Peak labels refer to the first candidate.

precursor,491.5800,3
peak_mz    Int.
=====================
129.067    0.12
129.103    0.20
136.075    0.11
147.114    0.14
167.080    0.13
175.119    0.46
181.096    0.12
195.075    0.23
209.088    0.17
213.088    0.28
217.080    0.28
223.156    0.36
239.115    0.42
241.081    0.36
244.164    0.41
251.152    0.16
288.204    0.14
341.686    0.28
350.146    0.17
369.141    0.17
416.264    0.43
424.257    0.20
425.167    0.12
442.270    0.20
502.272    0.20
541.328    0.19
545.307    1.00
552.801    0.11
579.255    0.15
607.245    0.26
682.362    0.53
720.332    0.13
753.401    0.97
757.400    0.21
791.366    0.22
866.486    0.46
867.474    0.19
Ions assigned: y1 +R at 175.12; y2 +I at 288.20; y3 +Q at 416.26; y4 +E at 545.31; y5 +H at 682.36; y5++ at 341.69; y6 +A at 753.40; y7 +I at 866.49; y8++ +H at 502.27; y9++ +T at 552.80; b2 +[Gln->pyro-Glu]-QE at 241.08; b3 +Q at 369.14; b5 +TH at 607.25; b6 +I at 720.33; b7 +A at 791.37; a2 at 213.09; a5 at 579.26; internal-HI-CO at 223.16; internal-TH at 239.12; internal-HI at 251.15
Leading candidate: [Gln->pyro-Glu]-QEQTHIAHEQIR
Estimated confidence: near certain, 99%
Modified residues: cyclisation to pyroglutamate on the N-terminus; Intensity explained: 69%; Bond coverage: 10 of 11; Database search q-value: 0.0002; Taxon: Rattus norvegicus; Observed mass: 1471.718 Da

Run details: The sample material stems from Rattus norvegicus. Conditions of this sample: material: neonatal cardiomyocyte and sympathetic neuron co-culture cells; treatment: co-culture with sympathetic stellate neurons. Protein digestion was performed with trypsin. The instrument in this experiment was Q Exactive.